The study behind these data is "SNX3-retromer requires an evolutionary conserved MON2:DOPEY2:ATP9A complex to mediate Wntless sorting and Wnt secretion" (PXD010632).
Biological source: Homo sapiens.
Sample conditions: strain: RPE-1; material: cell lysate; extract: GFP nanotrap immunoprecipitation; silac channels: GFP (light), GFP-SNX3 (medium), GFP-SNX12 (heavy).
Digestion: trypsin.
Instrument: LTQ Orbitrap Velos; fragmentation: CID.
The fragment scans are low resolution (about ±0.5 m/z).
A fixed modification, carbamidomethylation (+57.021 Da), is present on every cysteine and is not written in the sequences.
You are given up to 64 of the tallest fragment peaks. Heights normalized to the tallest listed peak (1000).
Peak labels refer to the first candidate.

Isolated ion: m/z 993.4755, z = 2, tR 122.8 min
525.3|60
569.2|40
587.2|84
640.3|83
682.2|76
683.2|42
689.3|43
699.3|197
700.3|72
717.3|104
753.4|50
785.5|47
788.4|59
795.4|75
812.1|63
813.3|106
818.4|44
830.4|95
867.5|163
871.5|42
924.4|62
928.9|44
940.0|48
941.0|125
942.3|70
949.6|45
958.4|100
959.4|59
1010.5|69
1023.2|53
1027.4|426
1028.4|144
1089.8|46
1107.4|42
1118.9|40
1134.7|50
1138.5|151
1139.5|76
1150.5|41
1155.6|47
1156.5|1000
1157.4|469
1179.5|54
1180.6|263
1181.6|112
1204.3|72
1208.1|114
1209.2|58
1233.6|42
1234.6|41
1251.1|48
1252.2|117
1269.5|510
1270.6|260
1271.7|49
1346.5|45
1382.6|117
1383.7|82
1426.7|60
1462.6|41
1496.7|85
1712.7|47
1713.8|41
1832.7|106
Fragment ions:
525.3: y4
640.3: y5 +D
753.4: y6 +L
867.5: y7 +N
1027.4: y8 +C
1156.5: y9 +E
1269.5: y10 +I
1382.6: y11 +L
1496.7: y12 +N
1712.7: y14 +DT
717.3: b6
830.4: b7 +I
1233.6: b10 +ECN
1346.5: b11 +L
1010.5: y8-NH3
1138.5: y9-H2O
941.0: y15-H2O++
587.2: b5-NH3
699.3: b6-H2O
813.3: b7-NH3
942.3: b8-NH3
689.3: a6
1028.4: y8 iso1
1157.4: y9 iso1
1270.6: y10 iso1
1383.7: y11 iso1
1713.8: y14 iso1
Candidate sequences:
#1 SWDTNLIECNLDQELK[+8.0142] (confidence 99%)
Modified residues: a heavy SILAC label on K16
Elemental formula: C78[13C]6H132N20[15N]2O31S
Theoretical neutral mass: 1984.9292 Da
Share of listed intensity explained: 66%
Bonds covered: 10 of 15
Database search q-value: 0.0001
Source protein: Microtubule-associated protein 1B (MAP1B, P46821)
Taxon: Homo sapiens
Order not fixed by the main ion series: S1-W2, D3-T4, Q13-K16